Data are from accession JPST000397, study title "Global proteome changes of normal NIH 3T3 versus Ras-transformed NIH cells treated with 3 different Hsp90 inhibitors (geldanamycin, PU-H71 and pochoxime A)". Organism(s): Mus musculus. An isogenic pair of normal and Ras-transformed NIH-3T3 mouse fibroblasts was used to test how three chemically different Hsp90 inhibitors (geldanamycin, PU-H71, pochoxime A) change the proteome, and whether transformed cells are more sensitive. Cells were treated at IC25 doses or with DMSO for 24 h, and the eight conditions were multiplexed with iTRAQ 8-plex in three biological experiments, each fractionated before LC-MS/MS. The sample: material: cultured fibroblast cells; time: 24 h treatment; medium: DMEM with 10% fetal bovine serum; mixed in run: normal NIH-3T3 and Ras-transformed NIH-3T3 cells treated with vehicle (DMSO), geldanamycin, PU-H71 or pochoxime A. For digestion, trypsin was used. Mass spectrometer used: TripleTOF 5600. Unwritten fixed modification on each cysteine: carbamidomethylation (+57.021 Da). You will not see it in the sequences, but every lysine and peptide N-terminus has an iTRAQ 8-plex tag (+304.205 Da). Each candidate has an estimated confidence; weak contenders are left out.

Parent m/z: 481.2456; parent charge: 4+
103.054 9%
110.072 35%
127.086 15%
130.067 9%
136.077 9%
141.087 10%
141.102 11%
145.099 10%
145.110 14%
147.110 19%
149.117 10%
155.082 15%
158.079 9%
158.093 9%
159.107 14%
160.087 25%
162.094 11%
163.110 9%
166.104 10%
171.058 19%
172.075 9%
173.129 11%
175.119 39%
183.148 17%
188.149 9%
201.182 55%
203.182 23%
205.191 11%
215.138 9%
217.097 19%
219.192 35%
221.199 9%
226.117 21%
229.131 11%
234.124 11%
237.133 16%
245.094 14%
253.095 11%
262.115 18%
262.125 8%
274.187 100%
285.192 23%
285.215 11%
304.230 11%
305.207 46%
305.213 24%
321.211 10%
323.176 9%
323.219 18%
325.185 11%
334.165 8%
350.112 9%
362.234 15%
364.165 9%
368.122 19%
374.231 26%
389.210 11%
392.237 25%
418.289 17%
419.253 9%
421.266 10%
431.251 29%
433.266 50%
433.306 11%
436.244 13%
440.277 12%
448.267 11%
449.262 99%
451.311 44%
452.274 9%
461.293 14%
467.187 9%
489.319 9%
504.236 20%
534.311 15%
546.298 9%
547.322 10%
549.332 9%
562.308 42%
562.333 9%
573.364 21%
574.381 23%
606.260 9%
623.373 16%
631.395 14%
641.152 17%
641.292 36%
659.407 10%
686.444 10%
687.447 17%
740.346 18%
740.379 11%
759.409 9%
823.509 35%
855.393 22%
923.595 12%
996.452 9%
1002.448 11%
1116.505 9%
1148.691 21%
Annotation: 274.187 -> y2+, 449.262 -> b2+, 175.119 -> y1+, 641.292 -> y5+, 110.072 -> immonium H, 431.251 -> b2-H2O+, 392.237 -> b1+, 305.213 -> whole tag, 855.393 -> y7+, 504.236 -> y4+, 740.379 -> y6+, 389.210 -> y3+, 1002.448 -> y8+, 421.266 -> a2+, 659.407 -> b4+, 1116.505 -> y9+, 158.093 -> y1-NH3+, 467.187 -> internal-DVHD
Likeliest peptide: SGPLFNFDVHDDVR
Estimated probability: 99%
Mods: only the fixed ones
Precursor error: -5.4 ppm
Explained intensity: 28%
Species: Mus musculus
Measured neutral mass: 1920.953 Da